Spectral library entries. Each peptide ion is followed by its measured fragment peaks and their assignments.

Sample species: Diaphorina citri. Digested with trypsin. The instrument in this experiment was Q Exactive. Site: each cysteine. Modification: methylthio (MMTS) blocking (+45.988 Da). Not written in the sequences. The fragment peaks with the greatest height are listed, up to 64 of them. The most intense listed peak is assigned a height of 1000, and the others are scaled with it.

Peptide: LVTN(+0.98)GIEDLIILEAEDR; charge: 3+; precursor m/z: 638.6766
[1316.681,135]
[1147.676,192]
[960.521,200]
[959.517,159]
[956.498,201] "b9"
[903.465,114]
[868.455,164]
[860.332,135]
[858.421,143]
[857.439,181]
[845.437,992] "y7"
[844.410,130]
[843.417,292] "b8"
[839.427,131]
[806.386,123]
[799.379,129]
[754.886,152]
[742.377,133]
[732.351,1000] "y6"
[726.324,132]
[713.388,159]
[711.348,148] "b7-NH3"
[631.256,152]
[629.888,123]
[619.268,967] "y5"
[617.343,104]
[614.425,109]
[604.343,143]
[601.261,141] "y5-H2O"
[597.300,148]
[574.318,163]
[530.207,107]
[490.224,647] "y4"
[471.254,111] "y8-NH3²⁺"
[461.235,106]
[421.966,163]
[419.188,188] "y3"
[399.746,168]
[369.178,104]
[343.236,111]
[321.126,151]
[293.132,109]
[290.144,264] "y2"
[274.102,122] "int TN(+0.98)G"
[243.133,223] "int IE"
[240.133,101]
[228.134,204]
[227.176,214] "int LI"
[227.102,106]
[218.150,155]
[215.140,202] "int IE-CO"
[213.160,202] "b2"
[211.144,118]
[201.123,233] "int VT"
[200.139,336]
[199.180,348] "int LI-CO"
[185.165,346] "a2"
[183.149,292]
[183.113,114] "int VT-H2O"
[175.119,546] "y1"
[169.133,102]
[155.118,105]
[147.113,325]
[136.075,420]
Probability: 90%

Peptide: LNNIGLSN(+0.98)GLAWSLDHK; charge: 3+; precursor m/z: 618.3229
[1598.261,153]
[1398.704,156] "y13"
[1228.595,256] "y11"
[1142.551,214]
[1026.542,243] "y9"
[857.425,223]
[856.435,276] "y7"
[785.396,596] "y6"
[731.408,172]
[700.356,173]
[680.413,137]
[652.414,250]
[615.306,192]
[599.315,443] "y5"
[571.285,225] "y10²⁺"
[512.286,143] "b5"
[494.245,119]
[484.285,197] "a5"
[480.278,140]
[453.208,139] "int SLDH"
[427.182,125]
[426.198,135]
[410.239,159]
[399.196,148] "y3"
[393.212,270]
[380.141,112]
[342.179,641] "b3"
[325.152,145] "b3-NH3"
[316.151,109] "int LSN(+0.98)"
[286.142,209] "int N(+0.98)GL"
[284.171,426] "y2"
[280.126,103]
[266.160,241] "y2-H2O"
[261.121,108]
[260.087,149] "int SN(+0.98)G"
[258.144,175] "int GLS"
[253.093,171] "int DH"
[229.093,184] "int NN"
[228.133,1000] "b2"
[223.108,140]
[217.082,172]
[212.066,117]
[211.108,273] "b2-NH3"
[201.124,125] "int LS"
[200.139,552] "a2"
[199.277,119]
[183.113,310] "int LS-H2O"
[175.119,122]
[171.113,171] "int IG"
[170.292,89]
[159.092,226] "imm W"
[156.858,71]
[156.078,93]
[155.081,113]
[147.113,177] "y1"
[143.117,303] "int IG-CO"
[141.102,128]
[136.075,269]
[130.303,85]
[130.064,108]
[129.102,455] "y1-H2O"
Probability: 98%

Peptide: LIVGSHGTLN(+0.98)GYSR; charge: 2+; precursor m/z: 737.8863
[1248.582,418] "y12"
[1149.521,382] "y11"
[1005.475,280] "y9"
[868.415,687] "y8"
[828.417,103]
[811.391,169] "y7"
[728.874,114] "precursor-H2O²⁺"
[710.344,135] "y6"
[681.343,234] "y13²⁺"
[672.722,91]
[624.801,1000] "y12²⁺"
[597.260,501] "y5"
[580.231,102] "y5-NH3"
[579.364,115]
[575.267,414] "y11²⁺"
[566.763,101]
[546.756,148] "y10²⁺"
[537.749,96] "y10-H2O²⁺"
[503.240,369] "y9²⁺"
[483.230,107]
[482.233,888] "y4"
[426.865,92]
[381.185,92] "int VGSH"
[343.233,234]
[327.879,101]
[278.756,93]
[270.813,83]
[227.176,492] "b2"
[224.543,89]
[222.792,96]
[202.082,165]
[199.180,895] "a2"
[179.625,83]
[175.118,172] "y1"
[147.113,98]
[136.076,87] "imm Y"
[129.102,289]
[110.071,344] "imm H"
[102.055,77]
Probability: 99%

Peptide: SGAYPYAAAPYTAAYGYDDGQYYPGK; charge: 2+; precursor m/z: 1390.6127
[2403.969,69]
[2401.992,66]
[2070.906,117] "y19"
[2000.862,220]
[1999.899,219] "y18"
[1930.791,237]
[1928.840,1000] "y17"
[1925.846,56]
[1669.702,86]
[1629.693,61]
[1628.638,85]
[1568.673,89]
[1497.626,125]
[1496.641,228] "y13"
[1465.566,74]
[1426.587,108] "y12+i"
[1425.595,99] "y12"
[1372.968,59]
[1262.535,215] "y11"
[1205.505,70] "y10"
[1201.536,81] "y22²⁺"
[1042.448,73] "y9"
[998.481,179]
[928.444,67]
[927.414,90] "y8"
[852.390,268] "b9"
[834.375,109] "b9-H2O"
[824.394,87] "a9"
[812.394,192] "y7"
[781.361,289] "b8"
[763.342,64] "b8-H2O"
[753.361,57] "a8"
[710.319,167] "b7"
[692.297,73] "b7-H2O"
[689.330,222]
[682.321,63] "a7"
[639.279,90] "b6"
[637.295,87]
[618.290,127]
[592.272,102]
[547.252,143]
[529.238,77]
[521.237,134]
[504.248,68] "int PYTAA"
[476.213,149] "b5"
[474.234,281] "int PYAAA"
[464.252,170] "y4"
[450.199,91]
[448.218,66] "a5"
[446.241,175] "y4-H2O"
[426.199,60]
[403.198,302] "int PYAA"
[351.167,89]
[334.138,65]
[332.160,484] "int AYP"
[301.187,542] "y3"
[283.176,58] "y3-H2O"
[278.150,108]
[261.124,227] "int YP"
[233.128,291] "int YP-CO"
[230.077,76]
[216.098,98] "b3"
[204.135,112] "y2"
[204.087,57]
Probability: 99%

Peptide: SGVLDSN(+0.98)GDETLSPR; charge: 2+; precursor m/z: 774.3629
[1446.661,55]
[1305.594,199]
[1304.601,109] "y12"
[1192.512,561] "y11+i"
[1191.514,388] "y11"
[1174.485,111] "y11-NH3"
[1173.507,60] "y11-H2O"
[1131.751,47]
[1077.491,470] "y10+i"
[1076.484,358] "y10"
[1059.486,54]
[1047.533,50]
[990.454,286] "y9+i"
[989.453,248] "y9"
[947.236,51]
[875.436,130]
[874.419,208] "y8"
[834.011,53]
[818.397,47]
[817.403,76] "y7"
[757.362,83]
[756.353,60]
[702.380,146] "y6"
[573.334,81] "y5"
[538.747,78] "y10²⁺"
[472.235,54] "b5"
[407.929,50]
[398.894,47]
[360.201,91]
[359.204,205] "y3"
[359.159,80]
[357.212,80] "b4"
[316.151,46] "int LDS"
[303.121,36]
[272.171,213] "y2"
[255.145,76] "y2-NH3"
[244.166,97]
[244.129,1000] "b3"
[240.098,35]
[229.118,110] "int LD"
[217.119,70]
[216.135,67] "a3"
[213.159,55] "int VL"
[211.871,33]
[201.123,43] "int LS"
[199.856,34]
[199.107,164]
[189.431,30]
[186.077,53]
[185.165,51] "int VL-CO"
[175.119,125] "y1"
[172.617,29]
[168.755,25]
[157.061,27]
[147.113,35]
[145.060,99] "b2"
[141.790,25]
[136.076,59]
[129.102,115]
[120.081,39]
[116.024,24]
[110.071,89]
Probability: 99%

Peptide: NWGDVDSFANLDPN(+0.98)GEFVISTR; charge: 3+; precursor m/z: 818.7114
[1308.714,54]
[1235.587,117] "y11"
[1120.564,1000] "y10"
[1119.572,51]
[1106.453,65] "b10"
[1102.550,124] "y10-H2O"
[1093.624,41]
[1090.577,36]
[1023.512,393] "y9"
[1006.482,40] "y9-NH3"
[975.379,67] "b9-NH3"
[960.446,42]
[946.555,55]
[945.540,72]
[943.482,35]
[921.374,62] "b8"
[908.483,297] "y8"
[904.357,85]
[903.359,48] "b8-H2O"
[886.340,40]
[851.457,57] "y7"
[833.457,77] "y7-H2O"
[832.455,45]
[831.454,40]
[815.446,43]
[798.380,36]
[774.311,46] "b7"
[757.282,46] "b7-NH3"
[756.293,35] "b7-H2O"
[722.420,159] "y6"
[670.246,43] "b6-NH3"
[575.351,104] "y5"
[560.786,706] "y10²⁺"
[555.216,42] "b5-NH3"
[539.330,68]
[476.281,140] "y4"
[473.180,87] "b4"
[399.151,70] "int PN(+0.98)GE"
[363.198,112] "y3"
[343.161,55] "int NLD"
[301.129,130] "b2"
[299.171,43] "int ANL"
[284.101,48] "b2-NH3"
[276.166,41] "y2"
[273.134,224] "a2"
[270.169,38]
[254.150,46]
[228.133,97] "int NL"
[227.175,150]
[216.098,52]
[215.139,38]
[213.087,60] "int DP"
[211.107,46]
[207.112,37]
[202.082,34]
[201.123,76] "int IS"
[200.140,65] "int NL-CO"
[199.180,124]
[197.128,42]
[186.087,75] "int AN"
[185.164,53]
[185.092,36] "int DP-CO"
[175.119,70] "y1"
[173.128,35] "int IS-CO"
Probability: 99%